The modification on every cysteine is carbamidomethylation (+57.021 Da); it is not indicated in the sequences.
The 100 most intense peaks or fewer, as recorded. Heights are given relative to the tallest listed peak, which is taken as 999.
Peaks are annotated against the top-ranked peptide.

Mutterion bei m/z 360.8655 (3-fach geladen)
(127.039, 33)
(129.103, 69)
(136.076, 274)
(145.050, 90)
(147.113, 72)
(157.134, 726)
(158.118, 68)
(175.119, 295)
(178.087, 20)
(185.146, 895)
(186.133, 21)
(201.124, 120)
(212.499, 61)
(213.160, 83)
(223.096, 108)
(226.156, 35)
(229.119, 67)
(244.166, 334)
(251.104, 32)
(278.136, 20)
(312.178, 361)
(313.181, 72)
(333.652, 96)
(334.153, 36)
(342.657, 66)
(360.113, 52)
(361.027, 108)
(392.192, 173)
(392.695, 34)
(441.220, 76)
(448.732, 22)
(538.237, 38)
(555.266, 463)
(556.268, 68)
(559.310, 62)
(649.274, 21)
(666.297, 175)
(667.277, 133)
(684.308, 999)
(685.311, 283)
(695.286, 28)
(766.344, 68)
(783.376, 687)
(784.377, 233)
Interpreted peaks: 175.119: y1; 312.178: y2; 441.220: y3; 555.266: y4; 278.136: y4++; 684.308: y5; 342.657: y5++; 783.376: y6; 392.192: y6++; 448.732: y7++; 538.237: y4-NH3; 666.297: y5-H2O; 667.277: y5-NH3; 333.652: y5-H2O++; 766.344: y6-NH3; 157.134: a2; 201.124: internal VE-CO; 213.160: internal LV; 229.119: internal VE; 313.181: y2 iso1; 334.153: y5-H2O++ iso1; 392.695: y6++ iso1; 556.268: y4 iso1; 685.311: y5 iso1; 784.377: y6 iso1
Putative IDs: {"IALVENEHR": "99%"}
PTMs: none
Chemical formula: C46H77N15O15
Calculated monoisotopic mass: 1079.5724 Da
Error: +2.1 ppm
Intensity explained: 69%
Bonds covered: 7 of 8
From protein: Aminotransferase (BruAb1_1276, Q57CM1)
Precursor neutral mass: 1079.575 Da
Order taken from the database: I1-A2

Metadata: This one is from Brucella abortus. Experimental condition: strain: 104-M; material: cells. The enzyme used for digestion was trypsin. Measured on Q Exactive.